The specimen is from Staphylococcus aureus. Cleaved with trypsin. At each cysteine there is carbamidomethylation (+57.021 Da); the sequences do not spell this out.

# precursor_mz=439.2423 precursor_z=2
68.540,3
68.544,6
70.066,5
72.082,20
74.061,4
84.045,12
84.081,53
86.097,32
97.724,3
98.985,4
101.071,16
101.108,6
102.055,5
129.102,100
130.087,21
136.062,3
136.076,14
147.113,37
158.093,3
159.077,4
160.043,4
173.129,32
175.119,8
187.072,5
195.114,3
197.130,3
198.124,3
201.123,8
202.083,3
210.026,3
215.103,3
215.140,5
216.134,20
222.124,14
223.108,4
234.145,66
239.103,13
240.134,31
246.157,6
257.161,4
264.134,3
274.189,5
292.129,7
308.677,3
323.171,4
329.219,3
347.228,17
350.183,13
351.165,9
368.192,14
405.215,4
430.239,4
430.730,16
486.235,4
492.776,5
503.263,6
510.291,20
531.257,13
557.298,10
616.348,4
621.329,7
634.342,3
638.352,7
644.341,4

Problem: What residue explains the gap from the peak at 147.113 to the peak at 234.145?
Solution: Measured gap 87.032 versus residue mass 87.032: a match to serine (S).

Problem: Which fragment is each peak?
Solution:
147.113,y(1) +K
234.145,y(2) +S
347.228,y(3) +I
510.291,y(4) +Y
638.352,y(5) +Q
240.134,b(2) +[Gln->pyro-Glu]-QK
368.192,b(3) +Q
531.257,b(4) +Y
644.341,b(5) +I
129.102,y(1)-H2O
130.087,y(1)-NH3
216.134,y(2)-H2O
329.219,y(3)-H2O
621.329,y(5)-NH3
222.124,b(2)-H2O
223.108,b(2)-NH3
350.183,b(3)-H2O
351.165,b(3)-NH3
84.045,a(1)
503.263,a(4)
616.348,a(5)
430.239,parent-H2O^2
430.730,parent-NH3^2
173.129,IS-CO internal
201.123,IS internal
257.161,KQ internal
264.134,QY-CO internal
292.129,QY internal
405.215,QYI internal
84.081,K-NH3 immonium
86.097,L/I immonium
101.071,Q immonium
101.108,K immonium
136.076,Y immonium

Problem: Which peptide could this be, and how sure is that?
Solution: [Gln->pyro-Glu]-QKQYISK (0.99)

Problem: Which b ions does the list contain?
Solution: b2, b3, b4 and b5.

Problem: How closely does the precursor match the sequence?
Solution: The theoretical value, m/z 439.2425, yields a relative error of -0.5 ppm.

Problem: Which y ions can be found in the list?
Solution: y1, y2, y3, y4 and y5.

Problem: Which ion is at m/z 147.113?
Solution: The peak at m/z 147.113 is y(1): the last residue (K), charge 1+.